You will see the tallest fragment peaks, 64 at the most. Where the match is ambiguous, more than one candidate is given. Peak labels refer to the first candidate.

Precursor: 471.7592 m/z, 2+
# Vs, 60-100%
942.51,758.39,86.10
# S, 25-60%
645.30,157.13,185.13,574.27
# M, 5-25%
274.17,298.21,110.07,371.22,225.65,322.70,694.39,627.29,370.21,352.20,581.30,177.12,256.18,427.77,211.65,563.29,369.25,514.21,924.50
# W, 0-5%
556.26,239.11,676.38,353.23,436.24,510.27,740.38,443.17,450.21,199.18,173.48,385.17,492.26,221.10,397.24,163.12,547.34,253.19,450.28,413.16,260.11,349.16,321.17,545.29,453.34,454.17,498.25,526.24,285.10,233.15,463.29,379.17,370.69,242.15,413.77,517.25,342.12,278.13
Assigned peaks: 86.10 is Imm-L/I, 110.07 is Imm-H, 157.13 is a2, 185.13 is b2, 221.10 is int(HT-H2O), 233.15 is y2, 239.11 is int(HT), 242.15 is int(LAG), 285.10 is int(M[Oxidation]H), 298.21 is b3, 342.12 is int(GM[Oxidation]H), 352.20 is y3-H2O, 369.25 is b4, 370.21 is y3, 370.69 is y7-H2O²⁺, 413.16 is int(AGM[Oxidation]H), 436.24 is y8²⁺, 443.17 is int(GM[Oxidation]HT), 510.27 is y5-CH4SO, 517.25 is y4, 556.26 is y5-H2O, 574.27 is y5, 581.30 is y6-CH4SO, 627.29 is y6-H2O, 645.30 is y6, 694.39 is y7-CH4SO, 740.38 is y7-H2O, 758.39 is y7, 942.51 is p
Leading candidate: ALLAGM[Oxidation]HTL 99%
Elemental formula: C41H71N11O12S | Calculated monoisotopic mass: 941.5004 Da | Precursor mass error: +3.6 ppm | Matched intensity: 78% | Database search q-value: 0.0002 | Protein: COMM domain-containing protein 5 (COMMD5, Q9GZQ3) | Taxon: Homo sapiens | Precursor neutral mass: 941.504 Da
Probable co-eluting peptide: RVPPPPPIA, charge 2, m/z 472.29; its peaks: 256.18 is b2, 353.23 is b3, 397.24 is y4, 450.28 is b4, 547.34 is b5

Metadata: Species: Homo sapiens. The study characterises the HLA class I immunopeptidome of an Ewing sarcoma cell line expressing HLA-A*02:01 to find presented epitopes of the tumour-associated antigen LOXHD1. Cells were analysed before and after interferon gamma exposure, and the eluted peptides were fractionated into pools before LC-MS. Experimental condition: run type: fraction series; strain: SK-N-MC expressing HLA-A*02:01; material: cells; health: Ewing sarcoma; treatment: untreated; extract: HLA class I peptides (bb7.2 immunoprecipitation); fraction: 4. A protease was not used on the sample before the peptides were measured. Data acquired on Orbitrap Fusion.